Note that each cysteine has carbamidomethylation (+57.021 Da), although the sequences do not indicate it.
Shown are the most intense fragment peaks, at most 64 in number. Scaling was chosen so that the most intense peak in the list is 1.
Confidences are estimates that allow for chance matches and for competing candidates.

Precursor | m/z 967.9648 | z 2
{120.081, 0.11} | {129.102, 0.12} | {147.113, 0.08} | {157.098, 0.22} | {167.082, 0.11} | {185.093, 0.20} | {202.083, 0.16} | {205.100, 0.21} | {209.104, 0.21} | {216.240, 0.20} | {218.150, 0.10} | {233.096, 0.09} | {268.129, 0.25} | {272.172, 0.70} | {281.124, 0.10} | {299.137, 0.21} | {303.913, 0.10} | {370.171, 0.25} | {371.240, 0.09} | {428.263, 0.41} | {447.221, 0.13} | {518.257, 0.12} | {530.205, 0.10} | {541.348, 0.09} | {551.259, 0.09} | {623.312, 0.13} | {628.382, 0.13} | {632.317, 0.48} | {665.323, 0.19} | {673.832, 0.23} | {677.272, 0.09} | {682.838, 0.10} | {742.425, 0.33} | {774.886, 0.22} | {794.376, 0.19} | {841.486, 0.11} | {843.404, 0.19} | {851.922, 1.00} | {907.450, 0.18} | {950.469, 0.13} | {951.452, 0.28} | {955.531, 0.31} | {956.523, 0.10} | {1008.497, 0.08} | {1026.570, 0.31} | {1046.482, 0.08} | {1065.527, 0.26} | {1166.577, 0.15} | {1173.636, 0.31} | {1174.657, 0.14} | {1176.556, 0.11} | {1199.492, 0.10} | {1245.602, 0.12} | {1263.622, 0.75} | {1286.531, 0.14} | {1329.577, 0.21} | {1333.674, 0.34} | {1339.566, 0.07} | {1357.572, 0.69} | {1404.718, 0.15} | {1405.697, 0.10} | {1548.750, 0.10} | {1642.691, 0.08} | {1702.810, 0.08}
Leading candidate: TMPSNACFANVNSIGVPR
P(correct): 0.99
Modified residues: only the fixed ones
Molecular formula: C81H131N25O26S2
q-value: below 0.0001
From protein: Small G protein signaling modulator 3 (Sgsm3, Q8VCZ6)
Species: Mus musculus
Neutral mass: 1933.915 Da
Order not fixed by the main ion series: T1-M2, P3-N5, P17-R18
Matched peaks:
272.172: y2
371.240: y3
428.263: y4
541.348: y5
628.382: y6
742.425: y7
841.486: y8
955.531: y9
1026.570: y10
1173.636: y11
1333.674: y12
1404.718: y13
851.922: y16++
233.096: b2
843.404: y16-NH3++
205.100: a2
281.124: int. PSN-H2O
299.137: int. PSN
370.171: int. PSNA
530.205: int. PSNAC
677.272: int. PSNACF
120.081: imm(F)

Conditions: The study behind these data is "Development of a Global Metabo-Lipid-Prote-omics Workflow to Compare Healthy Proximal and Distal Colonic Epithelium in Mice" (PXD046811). This sample is of Mus musculus origin. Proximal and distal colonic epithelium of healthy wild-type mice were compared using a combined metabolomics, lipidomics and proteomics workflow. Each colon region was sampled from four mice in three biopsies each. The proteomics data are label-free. The enzyme used for digestion was trypsin. The fragmentation method was HCD, and the measurements were made on Q Exactive HF-X.